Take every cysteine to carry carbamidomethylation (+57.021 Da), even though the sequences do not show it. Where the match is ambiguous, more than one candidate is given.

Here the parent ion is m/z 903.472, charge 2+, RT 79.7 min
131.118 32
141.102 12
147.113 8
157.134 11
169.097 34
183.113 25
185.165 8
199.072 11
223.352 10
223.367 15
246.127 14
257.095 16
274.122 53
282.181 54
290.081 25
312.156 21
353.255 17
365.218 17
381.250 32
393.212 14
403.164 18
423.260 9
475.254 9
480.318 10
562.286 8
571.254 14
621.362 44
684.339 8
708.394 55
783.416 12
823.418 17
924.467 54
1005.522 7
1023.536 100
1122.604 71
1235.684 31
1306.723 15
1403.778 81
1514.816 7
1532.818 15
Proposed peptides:
  LCEPALVVTDSPTYIK - 99%
Mods: only the fixed ones
Formula: C81H132N18O26S
Calculated mass: 1804.9281 Da
Source protein: Beta-galactosidase (KK1_024130, A0A151TL62)
Residues: 346-361
Peak annotations:
int. PA-CO: 141.102
y1: 147.113
int. PA: 169.097
a2: 246.127
b2: 274.122
int. PAL: 282.181
int. CE: 290.081
int. PALV: 381.250
b3: 403.164
y3: 423.260
int. PTYI: 475.254
int. PALVV: 480.318
b5: 571.254
y5: 621.362
b6: 684.339
y6: 708.394
y7: 823.418
y8: 924.467
y9-H2O: 1005.522
y9: 1023.536
y10: 1122.604
y11: 1235.684
y12: 1306.723
y13: 1403.778
y14-H2O: 1514.816
y14: 1532.818

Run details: The origin of the sample is Cajanus cajan. Recorded for this sample: material: leaf. The protein sample was treated with trypsin for digestion. Instrument: Q Exactive HF.